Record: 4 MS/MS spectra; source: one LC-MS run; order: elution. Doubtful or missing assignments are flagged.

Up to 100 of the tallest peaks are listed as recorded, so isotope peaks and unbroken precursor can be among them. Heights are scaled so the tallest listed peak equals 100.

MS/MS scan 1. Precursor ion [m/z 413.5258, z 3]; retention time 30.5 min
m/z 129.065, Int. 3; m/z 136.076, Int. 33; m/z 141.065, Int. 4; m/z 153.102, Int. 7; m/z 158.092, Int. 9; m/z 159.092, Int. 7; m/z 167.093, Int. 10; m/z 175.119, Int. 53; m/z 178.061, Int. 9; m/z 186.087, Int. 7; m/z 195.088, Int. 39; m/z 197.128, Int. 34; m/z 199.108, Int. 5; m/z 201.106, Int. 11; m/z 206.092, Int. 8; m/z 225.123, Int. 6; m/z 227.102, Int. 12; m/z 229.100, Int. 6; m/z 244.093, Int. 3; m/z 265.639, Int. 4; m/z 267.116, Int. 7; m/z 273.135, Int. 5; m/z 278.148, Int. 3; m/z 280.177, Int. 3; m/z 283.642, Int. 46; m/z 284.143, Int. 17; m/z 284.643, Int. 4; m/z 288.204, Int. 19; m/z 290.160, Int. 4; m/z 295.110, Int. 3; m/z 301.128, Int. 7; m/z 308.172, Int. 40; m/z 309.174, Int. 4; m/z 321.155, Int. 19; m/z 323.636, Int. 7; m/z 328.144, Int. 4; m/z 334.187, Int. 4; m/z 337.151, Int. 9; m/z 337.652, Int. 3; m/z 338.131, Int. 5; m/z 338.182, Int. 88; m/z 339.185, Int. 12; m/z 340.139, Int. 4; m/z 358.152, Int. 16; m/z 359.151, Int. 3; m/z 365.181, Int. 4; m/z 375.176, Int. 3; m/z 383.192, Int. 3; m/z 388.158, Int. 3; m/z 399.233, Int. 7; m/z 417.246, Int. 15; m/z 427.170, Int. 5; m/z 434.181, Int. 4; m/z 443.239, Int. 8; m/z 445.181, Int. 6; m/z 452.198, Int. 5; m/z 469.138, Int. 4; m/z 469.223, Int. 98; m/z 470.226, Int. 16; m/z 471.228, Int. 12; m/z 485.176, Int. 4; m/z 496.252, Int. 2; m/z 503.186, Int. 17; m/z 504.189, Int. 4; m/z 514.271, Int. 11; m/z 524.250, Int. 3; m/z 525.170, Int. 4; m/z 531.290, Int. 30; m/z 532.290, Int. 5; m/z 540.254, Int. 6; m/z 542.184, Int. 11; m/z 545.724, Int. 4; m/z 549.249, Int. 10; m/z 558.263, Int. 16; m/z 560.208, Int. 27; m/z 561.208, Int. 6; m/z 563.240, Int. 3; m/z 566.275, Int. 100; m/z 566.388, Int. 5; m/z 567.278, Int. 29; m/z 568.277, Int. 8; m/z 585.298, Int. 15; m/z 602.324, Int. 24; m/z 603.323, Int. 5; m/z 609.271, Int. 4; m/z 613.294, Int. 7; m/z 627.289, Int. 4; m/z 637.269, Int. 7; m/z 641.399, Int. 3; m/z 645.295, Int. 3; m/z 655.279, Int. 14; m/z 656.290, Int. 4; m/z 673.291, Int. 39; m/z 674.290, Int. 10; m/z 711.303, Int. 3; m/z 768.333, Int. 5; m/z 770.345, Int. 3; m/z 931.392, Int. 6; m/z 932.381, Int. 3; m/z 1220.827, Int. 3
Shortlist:
1) LGHYSDPMYR | secure
PTMs: none; Mass error: +0.5 ppm; Source protein: Thrombospondin-1 (THBS1, P07996)
Annotation: 566.28: y4, 469.22: y3, 338.18: y2, 175.12: y1, 283.64: y4++, 308.17: b3, 195.09: int. GH, 673.29: b6, 136.08: Y immonium, 567.28: y4 iso1, 321.16: y2-NH3, 503.19: int. HYSD, 284.14: y4++ iso1, 558.26: b5, 470.23: y3 iso1, 358.15: int. GHY, 655.28: b6-H2O, 339.19: y2 iso1, 201.11: int. PM-CO, 549.25: y4-NH3, 167.09: int. GH-CO, 674.29: b6 iso1, 337.15: b6++, 158.09: y1-NH3, 568.28: y4 iso2, 153.10: b2-H2O, 301.13: int. HY, 267.12: int. MY-CO, 931.39: y7, 540.25: b5-H2O, 229.10: int. PM, 445.18: int. GHYS, 273.14: int. HY-CO, 452.20: y3-NH3, 768.33: y6, 309.17: b3 iso1, 328.14: b6-H2O++, 284.64: y4++ iso2, 290.16: b3-H2O, 504.19: int. HYSD iso1, 337.65: b6++ iso1, 770.35: b7, 295.11: int. MY, 563.24: y9++, 280.18: a3, 645.30: a6, 388.16: int. HYS

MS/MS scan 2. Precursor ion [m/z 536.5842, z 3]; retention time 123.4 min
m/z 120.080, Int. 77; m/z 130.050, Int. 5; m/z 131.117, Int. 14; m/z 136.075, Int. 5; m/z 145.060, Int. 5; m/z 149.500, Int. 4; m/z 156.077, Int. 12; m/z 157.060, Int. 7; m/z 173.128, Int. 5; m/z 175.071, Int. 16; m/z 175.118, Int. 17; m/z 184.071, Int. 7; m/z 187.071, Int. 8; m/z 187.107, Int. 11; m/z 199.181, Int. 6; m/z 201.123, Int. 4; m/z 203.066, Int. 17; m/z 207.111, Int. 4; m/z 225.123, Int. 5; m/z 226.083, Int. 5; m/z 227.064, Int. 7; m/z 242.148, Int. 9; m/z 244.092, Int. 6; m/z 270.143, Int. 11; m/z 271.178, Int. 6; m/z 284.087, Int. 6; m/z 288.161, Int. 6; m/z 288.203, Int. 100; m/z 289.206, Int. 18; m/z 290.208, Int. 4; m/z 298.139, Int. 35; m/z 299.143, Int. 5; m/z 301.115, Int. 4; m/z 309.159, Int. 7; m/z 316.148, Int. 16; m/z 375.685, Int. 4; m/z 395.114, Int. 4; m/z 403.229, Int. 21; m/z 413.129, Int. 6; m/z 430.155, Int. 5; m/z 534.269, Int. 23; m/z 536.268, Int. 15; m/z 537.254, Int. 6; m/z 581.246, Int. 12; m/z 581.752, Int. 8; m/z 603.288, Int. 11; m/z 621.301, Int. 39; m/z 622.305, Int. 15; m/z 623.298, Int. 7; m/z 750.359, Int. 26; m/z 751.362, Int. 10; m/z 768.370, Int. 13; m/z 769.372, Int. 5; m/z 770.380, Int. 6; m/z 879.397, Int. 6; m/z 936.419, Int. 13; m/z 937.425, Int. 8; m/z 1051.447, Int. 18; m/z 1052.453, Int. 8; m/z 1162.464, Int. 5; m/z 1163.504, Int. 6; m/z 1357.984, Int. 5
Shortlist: unknown

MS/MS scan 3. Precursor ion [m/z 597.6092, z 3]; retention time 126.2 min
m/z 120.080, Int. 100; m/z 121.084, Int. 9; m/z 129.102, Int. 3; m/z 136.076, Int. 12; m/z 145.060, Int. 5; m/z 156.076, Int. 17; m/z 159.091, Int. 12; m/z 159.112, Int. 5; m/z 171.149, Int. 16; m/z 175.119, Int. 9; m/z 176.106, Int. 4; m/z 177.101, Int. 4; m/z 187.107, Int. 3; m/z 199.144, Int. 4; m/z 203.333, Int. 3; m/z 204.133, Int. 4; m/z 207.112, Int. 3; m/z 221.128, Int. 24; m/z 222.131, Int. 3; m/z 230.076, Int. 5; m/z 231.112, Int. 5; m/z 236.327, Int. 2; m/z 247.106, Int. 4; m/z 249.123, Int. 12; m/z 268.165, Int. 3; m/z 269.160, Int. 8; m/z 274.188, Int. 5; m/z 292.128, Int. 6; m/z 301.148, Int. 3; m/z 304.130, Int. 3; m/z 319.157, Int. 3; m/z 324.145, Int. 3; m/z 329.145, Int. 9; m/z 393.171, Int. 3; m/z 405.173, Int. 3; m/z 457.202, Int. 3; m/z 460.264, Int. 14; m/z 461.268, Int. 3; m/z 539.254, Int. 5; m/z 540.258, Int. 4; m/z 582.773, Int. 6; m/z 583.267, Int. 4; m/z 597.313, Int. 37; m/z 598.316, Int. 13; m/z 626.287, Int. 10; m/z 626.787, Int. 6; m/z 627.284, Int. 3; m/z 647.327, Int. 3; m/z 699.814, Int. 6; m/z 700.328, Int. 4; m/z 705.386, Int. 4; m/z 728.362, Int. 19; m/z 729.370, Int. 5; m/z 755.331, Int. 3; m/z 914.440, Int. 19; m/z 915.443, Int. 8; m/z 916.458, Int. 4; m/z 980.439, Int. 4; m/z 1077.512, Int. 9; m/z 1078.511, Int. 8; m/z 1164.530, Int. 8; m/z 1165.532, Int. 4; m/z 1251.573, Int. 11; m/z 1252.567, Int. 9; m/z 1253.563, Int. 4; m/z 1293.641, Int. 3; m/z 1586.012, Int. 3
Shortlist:
1) SGFTFSSYWMHWVR | secure
PTMs: none; Mass error: +1.3 ppm; Source protein: Immunoglobulin heavy variable 3-74 (IGHV3-74, A0A0B4J1X5)
Annotation: 120.08: F immonium, 221.13: int. FT-CO, 914.44: y6, 728.36: y5, 460.26: y3, 159.09: W immonium, 249.12: int. FT, 136.08: Y immonium, 1251.57: y9, 626.29: y9++, 121.08: F immonium iso1, 175.12: y1, 1252.57: y9 iso1, 1077.51: y7, 1164.53: y8, 1078.51: y7 iso1, 915.44: y6 iso1, 292.13: b3, 582.77: y8++, 699.81: y10++, 626.79: y9++ iso1, 729.37: y5 iso1, 274.19: y2, 145.06: b2, 539.25: y7++, 231.11: int. FT-H2O, 1165.53: y8 iso1, 1253.56: y9 iso2, 627.28: y9++ iso2, 324.15: int. HW, 393.17: b4, 222.13: int. FT-CO iso1, 461.27: y3 iso1

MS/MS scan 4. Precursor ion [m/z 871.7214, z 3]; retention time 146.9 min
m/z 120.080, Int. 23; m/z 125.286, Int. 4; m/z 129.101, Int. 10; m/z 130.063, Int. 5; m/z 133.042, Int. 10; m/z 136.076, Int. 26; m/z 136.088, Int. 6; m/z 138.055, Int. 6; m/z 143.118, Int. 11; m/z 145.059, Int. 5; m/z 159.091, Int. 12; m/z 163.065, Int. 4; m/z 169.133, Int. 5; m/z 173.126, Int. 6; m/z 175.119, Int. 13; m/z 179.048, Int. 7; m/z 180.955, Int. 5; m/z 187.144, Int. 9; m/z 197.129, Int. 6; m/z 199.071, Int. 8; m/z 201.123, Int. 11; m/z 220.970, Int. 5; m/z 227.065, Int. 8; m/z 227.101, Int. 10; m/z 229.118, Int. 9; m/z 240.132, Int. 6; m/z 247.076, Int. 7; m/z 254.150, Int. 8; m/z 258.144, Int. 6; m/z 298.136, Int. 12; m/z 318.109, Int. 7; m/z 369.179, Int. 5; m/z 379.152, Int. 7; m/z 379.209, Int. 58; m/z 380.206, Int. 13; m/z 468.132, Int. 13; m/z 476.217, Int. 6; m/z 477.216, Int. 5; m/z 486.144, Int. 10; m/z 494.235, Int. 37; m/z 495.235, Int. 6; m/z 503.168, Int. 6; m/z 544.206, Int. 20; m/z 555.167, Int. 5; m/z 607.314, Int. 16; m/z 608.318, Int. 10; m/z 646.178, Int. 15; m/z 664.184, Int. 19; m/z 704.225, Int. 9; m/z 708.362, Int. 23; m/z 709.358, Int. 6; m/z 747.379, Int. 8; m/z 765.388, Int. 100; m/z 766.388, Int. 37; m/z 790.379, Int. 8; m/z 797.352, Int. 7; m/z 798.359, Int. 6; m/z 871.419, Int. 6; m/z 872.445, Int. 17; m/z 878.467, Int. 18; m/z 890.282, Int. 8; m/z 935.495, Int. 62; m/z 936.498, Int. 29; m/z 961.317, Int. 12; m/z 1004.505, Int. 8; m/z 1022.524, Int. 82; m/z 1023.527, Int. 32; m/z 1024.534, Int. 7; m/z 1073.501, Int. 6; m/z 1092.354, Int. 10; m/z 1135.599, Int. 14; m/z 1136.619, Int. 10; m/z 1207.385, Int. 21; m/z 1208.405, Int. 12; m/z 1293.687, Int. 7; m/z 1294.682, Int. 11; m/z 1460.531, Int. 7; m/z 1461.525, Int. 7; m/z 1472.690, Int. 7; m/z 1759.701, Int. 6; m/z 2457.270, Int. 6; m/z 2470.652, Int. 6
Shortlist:
1) EDGSDC[Carbamidomethyl]PEAMDLGTLSGIGTLDGFR | secure
PTMs: carbamidomethylation on C6; Mass error: +2.0 ppm; Source protein: Fibrinogen alpha chain (FGA, P02671)
Annotation: 765.39: y7, 1022.52: y10, 935.50: y9, 379.21: y3, 766.39: y7 iso1, 494.24: y4, 1023.53: y10 iso1, 936.50: y9 iso1, 708.36: y6, 120.08: F immonium, 1207.39: b11, 544.21: int. PEAMD, 664.18: b6, 878.47: y8, 607.31: y5, 646.18: b6-H2O, 1135.60: y11, 175.12: y1, 298.14: int. PEA, 961.32: b9, 201.12: int. LS, 1294.68: y13 iso1, 486.14: b5-H2O, 608.32: y5 iso1, 133.04: C(cam) immonium, 227.10: int. PE, 1092.35: b10, 229.12: int. DL, 747.38: y7-H2O, 1004.51: y10-H2O, 227.07: b2-H2O, 890.28: b8, 1461.53: b14-H2O iso1, 1024.53: y10 iso2, 1293.69: y13, 247.08: int. MD, 1460.53: b14-H2O, 318.11: int. AMD, 495.24: y4 iso1, 258.14: int. LSG, 240.13: int. LSG-H2O, 173.13: int. LS-CO, 476.22: y4-H2O, 145.06: int. GS

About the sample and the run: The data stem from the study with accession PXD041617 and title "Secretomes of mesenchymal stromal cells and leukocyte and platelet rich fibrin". Species: Homo sapiens. Conditioned media (48 h supplement-free culture or L-PRF), 3 kDa ultrafiltration, BCA assay, 10 µg protein trypsin digested; 0.5 µg peptides on Ultimate 3000 nano-LC with Orbitrap Exploris 480, label-free quantitation. Conditions of this sample: material: L-PRF conditioned medium; extract: conditioned medium, 3 kDa ultrafiltration. The digest was prepared with trypsin. The peptide ions were fragmented by HCD.